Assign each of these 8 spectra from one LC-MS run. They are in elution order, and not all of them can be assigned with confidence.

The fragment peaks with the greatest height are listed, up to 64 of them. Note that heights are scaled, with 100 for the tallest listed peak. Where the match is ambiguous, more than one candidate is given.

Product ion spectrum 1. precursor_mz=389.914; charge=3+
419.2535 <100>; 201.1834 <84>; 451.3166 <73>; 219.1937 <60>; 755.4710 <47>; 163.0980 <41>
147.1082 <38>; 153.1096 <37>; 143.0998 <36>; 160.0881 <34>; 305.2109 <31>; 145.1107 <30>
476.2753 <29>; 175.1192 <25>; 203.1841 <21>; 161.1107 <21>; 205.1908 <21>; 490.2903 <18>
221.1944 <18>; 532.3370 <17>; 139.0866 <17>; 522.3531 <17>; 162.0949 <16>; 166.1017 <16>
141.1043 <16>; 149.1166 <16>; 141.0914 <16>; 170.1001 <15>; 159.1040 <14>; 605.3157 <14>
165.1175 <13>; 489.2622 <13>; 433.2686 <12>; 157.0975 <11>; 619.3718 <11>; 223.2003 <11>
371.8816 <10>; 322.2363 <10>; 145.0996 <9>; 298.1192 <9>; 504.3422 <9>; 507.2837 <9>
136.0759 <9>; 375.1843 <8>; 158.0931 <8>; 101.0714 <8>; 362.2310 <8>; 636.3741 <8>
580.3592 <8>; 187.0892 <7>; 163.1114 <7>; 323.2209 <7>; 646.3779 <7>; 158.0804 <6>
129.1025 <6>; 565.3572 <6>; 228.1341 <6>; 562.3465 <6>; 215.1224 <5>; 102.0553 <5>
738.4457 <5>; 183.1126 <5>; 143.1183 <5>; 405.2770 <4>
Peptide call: [+304.2054]-GAAAAAK[+304.2054] [low]
Matched peaks:
305.2109  whole tag
362.2310  b_1
405.2770  a_2
433.2686  b_2
451.3166  y_1
504.3422  y_2-H2O
522.3531  y_2
646.3779  b_5

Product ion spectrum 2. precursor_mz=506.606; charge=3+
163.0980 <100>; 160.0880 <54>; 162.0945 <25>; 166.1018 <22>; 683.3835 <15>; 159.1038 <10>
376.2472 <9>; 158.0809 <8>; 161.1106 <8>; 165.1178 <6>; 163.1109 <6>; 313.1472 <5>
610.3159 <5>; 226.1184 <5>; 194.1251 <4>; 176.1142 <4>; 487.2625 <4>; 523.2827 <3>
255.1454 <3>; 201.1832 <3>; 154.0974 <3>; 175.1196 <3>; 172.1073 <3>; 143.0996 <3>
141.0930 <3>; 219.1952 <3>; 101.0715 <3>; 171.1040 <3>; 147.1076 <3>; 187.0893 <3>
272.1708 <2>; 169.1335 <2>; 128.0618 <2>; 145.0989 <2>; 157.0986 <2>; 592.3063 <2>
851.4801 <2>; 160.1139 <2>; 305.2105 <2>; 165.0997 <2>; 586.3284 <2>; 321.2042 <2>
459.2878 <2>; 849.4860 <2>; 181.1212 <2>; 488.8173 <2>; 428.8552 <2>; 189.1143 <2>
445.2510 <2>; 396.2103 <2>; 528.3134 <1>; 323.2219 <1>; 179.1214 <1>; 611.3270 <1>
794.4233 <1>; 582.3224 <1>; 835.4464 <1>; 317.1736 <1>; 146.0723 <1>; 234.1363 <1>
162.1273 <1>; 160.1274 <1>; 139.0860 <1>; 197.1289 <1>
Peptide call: [+304.2054]-AM[+15.9949]SPQPVSQPR [high]
Share of listed intensity explained: 15%
Matched peaks:
101.0715  imm Q
175.1196  y_1
255.1454  y_2-NH3
272.1708  y_2
305.2105  whole tag
376.2472  b_1
459.2878  b_2-CH4SO
487.2625  y_4
523.2827  b_2
582.3224  a_3
586.3284  y_5
592.3063  b_3-H2O
610.3159  b_3
683.3835  y_6
794.4233  y_7-NH3

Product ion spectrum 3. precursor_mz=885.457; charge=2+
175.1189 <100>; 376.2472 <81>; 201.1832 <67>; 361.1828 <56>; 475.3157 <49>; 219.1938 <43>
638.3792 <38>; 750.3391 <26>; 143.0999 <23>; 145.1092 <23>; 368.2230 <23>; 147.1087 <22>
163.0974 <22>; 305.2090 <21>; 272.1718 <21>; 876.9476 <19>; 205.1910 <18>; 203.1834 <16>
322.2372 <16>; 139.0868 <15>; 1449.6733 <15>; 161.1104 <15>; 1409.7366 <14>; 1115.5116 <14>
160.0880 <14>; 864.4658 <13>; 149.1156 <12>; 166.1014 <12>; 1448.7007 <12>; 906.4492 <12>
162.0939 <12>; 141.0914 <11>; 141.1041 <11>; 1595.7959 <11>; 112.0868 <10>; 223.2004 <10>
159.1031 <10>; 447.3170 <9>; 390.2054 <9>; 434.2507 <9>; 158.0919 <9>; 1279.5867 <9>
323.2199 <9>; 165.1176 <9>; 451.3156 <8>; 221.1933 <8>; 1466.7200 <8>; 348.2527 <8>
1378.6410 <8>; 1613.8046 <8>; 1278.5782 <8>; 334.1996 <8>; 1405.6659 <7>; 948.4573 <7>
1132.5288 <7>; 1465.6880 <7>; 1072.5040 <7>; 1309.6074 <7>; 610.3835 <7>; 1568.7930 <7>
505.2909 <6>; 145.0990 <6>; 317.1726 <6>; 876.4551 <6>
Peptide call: [+304.2054]-AVYPERPYEGER [very high]
Share of listed intensity explained: 47%
Matched peaks:
112.0868  imm R-NH3
158.0919  y_1-NH3
175.1189  y_1
305.2090  whole tag
348.2527  a_1
361.1828  y_3
376.2472  b_1
447.3170  a_2
475.3157  b_2
610.3835  a_3
638.3792  b_3
750.3391  y_6
864.4658  b_5
876.4551  parent-H2O^2+
876.9476  parent-NH3^2+
906.4492  y_7
1115.5116  y_9-NH3
1132.5288  y_9
1278.5782  y_10-NH3
1279.5867  y_10-NH3 isotope
1409.7366  b_9
1595.7959  b_11

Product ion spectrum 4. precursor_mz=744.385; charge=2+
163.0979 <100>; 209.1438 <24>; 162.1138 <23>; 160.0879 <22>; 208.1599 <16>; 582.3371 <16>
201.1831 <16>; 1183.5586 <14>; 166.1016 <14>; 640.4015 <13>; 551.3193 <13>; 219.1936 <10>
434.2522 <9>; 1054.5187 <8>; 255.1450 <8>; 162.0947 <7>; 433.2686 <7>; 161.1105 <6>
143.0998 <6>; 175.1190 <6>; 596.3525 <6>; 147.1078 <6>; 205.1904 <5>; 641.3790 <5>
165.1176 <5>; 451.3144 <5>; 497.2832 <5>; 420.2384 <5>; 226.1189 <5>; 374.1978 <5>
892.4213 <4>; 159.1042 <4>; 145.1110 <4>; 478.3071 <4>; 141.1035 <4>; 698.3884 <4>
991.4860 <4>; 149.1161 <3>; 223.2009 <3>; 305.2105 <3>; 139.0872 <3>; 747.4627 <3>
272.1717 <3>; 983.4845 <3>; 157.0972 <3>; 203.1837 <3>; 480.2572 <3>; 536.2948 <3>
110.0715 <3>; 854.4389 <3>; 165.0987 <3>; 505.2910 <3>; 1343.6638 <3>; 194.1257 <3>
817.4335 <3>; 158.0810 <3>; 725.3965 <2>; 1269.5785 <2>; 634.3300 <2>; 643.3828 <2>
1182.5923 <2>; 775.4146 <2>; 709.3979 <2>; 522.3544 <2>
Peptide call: [+304.2054]-EAEEEVPQPR [high]
Share of listed intensity explained: 15%
Matched peaks:
175.1190  y_1
255.1450  y_2-NH3
272.1717  y_2
305.2105  whole tag
434.2522  b_1
480.2572  y_4-NH3
497.2832  y_4
505.2910  b_2
596.3525  y_5
634.3300  b_3
725.3965  y_6
854.4389  y_7
892.4213  b_5
983.4845  y_8
991.4860  b_6
1054.5187  y_9

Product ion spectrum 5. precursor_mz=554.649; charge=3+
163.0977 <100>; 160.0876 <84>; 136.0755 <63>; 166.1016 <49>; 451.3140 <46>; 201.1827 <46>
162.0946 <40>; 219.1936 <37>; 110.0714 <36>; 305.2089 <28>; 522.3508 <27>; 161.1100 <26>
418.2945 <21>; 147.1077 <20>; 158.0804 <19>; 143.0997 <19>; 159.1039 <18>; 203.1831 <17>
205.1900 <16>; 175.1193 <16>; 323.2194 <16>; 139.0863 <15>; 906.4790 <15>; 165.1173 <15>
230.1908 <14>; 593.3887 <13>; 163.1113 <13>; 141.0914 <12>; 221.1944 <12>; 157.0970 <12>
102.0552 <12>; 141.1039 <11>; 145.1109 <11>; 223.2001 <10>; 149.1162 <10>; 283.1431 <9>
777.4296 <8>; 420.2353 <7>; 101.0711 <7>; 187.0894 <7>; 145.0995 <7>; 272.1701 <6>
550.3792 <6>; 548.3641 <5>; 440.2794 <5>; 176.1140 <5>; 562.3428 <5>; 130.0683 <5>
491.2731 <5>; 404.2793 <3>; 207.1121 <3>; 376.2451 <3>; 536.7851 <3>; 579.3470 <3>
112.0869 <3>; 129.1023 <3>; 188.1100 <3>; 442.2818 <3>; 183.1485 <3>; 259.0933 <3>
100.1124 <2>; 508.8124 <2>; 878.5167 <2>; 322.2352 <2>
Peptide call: [+304.2054]-ISSGQEYAAK[+304.2054] [very high]
Share of listed intensity explained: 23%
Matched peaks:
101.0711  imm Q
102.0552  imm E
136.0755  imm Y
305.2089  whole tag
418.2945  b_1
451.3140  y_1
522.3508  y_2
593.3887  y_3
777.4296  b_5
906.4790  b_6

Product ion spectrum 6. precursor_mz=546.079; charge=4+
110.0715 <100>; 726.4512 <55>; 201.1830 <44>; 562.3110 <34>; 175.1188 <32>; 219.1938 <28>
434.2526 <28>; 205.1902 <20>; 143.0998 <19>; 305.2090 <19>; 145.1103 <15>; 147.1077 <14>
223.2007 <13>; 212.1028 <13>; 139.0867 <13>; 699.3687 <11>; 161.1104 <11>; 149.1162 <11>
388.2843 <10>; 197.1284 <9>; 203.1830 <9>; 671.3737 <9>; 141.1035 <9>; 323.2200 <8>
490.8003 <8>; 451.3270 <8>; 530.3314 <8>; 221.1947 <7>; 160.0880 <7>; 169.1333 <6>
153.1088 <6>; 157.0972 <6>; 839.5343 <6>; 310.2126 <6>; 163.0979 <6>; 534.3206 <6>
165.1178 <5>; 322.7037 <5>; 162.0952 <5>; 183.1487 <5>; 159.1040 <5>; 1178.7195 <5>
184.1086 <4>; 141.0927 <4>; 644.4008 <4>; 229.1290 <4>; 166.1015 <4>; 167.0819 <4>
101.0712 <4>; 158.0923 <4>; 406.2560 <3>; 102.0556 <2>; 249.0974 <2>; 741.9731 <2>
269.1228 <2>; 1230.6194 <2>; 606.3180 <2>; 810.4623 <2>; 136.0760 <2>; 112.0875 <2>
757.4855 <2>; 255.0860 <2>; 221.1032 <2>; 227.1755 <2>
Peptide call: [+304.2054]-EQHPNK[+304.2054]IPVIIER [very high]
Share of listed intensity explained: 50%
Matched peaks:
101.0712  imm Q
102.0556  imm E
110.0715  imm H
112.0875  imm R-NH3
158.0923  y_1-NH3
169.1333  PV-CO internal
175.1188  y_1
184.1086  PN-CO internal
197.1284  PV internal
212.1028  PN internal
227.1755  II internal
310.2126  IPV internal
406.2560  a_1
434.2526  b_1
530.3314  y_4
534.3206  a_2
562.3110  b_2
644.4008  PNK[+304.2054] internal
671.3737  a_3
699.3687  b_3
726.4512  y_6
741.9731  y_10^2+
757.4855  PNK[+304.2054]I internal
839.5343  y_7

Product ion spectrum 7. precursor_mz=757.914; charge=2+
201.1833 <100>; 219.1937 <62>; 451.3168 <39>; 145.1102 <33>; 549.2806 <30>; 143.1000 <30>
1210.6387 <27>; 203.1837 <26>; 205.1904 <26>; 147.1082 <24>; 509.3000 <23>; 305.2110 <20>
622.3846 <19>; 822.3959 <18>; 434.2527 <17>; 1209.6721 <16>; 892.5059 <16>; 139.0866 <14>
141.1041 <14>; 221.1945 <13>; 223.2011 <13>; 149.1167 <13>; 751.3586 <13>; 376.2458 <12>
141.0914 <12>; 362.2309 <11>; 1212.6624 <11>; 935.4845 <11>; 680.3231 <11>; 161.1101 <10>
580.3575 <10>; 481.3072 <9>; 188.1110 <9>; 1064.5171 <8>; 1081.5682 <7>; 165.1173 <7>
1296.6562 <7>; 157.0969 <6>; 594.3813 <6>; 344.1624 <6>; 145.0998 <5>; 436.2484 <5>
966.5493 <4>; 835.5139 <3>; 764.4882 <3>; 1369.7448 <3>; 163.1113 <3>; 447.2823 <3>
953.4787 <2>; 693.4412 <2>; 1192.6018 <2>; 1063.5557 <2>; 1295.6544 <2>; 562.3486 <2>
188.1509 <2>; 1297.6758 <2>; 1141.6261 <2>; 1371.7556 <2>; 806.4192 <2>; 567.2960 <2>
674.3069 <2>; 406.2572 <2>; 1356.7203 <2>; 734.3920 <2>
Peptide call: [+304.2054]-EDMAALEK[+304.2054] [high]
Share of listed intensity explained: 25%
Matched peaks:
305.2110  whole tag
406.2572  a_1
434.2527  b_1
451.3168  y_1
549.2806  b_2
562.3486  y_2-H2O
580.3575  y_2
680.3231  b_3
693.4412  y_3
751.3586  b_4
764.4882  y_4
822.3959  b_5
835.5139  y_5
935.4845  b_6
966.5493  y_6
1063.5557  y_7-H2O
1064.5171  b_7
1081.5682  y_7

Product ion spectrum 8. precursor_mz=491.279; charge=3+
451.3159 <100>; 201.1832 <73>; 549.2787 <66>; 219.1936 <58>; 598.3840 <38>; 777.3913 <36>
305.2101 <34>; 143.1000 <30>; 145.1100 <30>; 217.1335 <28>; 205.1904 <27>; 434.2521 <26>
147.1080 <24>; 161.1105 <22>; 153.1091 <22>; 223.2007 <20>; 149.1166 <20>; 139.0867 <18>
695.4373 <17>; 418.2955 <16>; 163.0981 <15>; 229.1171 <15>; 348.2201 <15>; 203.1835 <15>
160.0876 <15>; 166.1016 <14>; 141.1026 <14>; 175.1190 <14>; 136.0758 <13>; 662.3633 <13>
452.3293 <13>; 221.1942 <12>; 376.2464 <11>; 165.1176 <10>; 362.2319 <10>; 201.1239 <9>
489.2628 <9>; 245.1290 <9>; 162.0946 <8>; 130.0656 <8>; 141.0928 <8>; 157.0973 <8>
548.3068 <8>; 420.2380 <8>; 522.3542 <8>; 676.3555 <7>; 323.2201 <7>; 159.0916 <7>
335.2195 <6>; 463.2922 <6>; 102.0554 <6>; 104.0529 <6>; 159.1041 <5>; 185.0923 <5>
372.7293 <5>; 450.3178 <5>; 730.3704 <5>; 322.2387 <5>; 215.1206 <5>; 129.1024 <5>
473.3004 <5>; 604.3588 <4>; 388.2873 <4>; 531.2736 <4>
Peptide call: [+304.2054]-EDLDPFK[+304.2054] [very high]
Share of listed intensity explained: 33%
Matched peaks:
102.0554  imm E
305.2101  whole tag
348.2201  y_3^2+
434.2521  b_1
451.3159  y_1
531.2736  b_2-H2O
549.2787  b_2
598.3840  y_2
662.3633  b_3
695.4373  y_3
777.3913  b_4

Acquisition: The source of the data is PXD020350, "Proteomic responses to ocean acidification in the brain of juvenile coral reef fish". Derived from Acanthochromis polyacanthus. Sample conditions: material: whole brain; time: juvenile, 5 weeks old; extract: protein, tryptic peptides, SCX fractionated; mixed channels: control and elevated CO2 (short-term, long-term, inter-generational) for sensitive and tolerant parental phenotypes. Enzyme: trypsin. Instrument used: Q Exactive HF.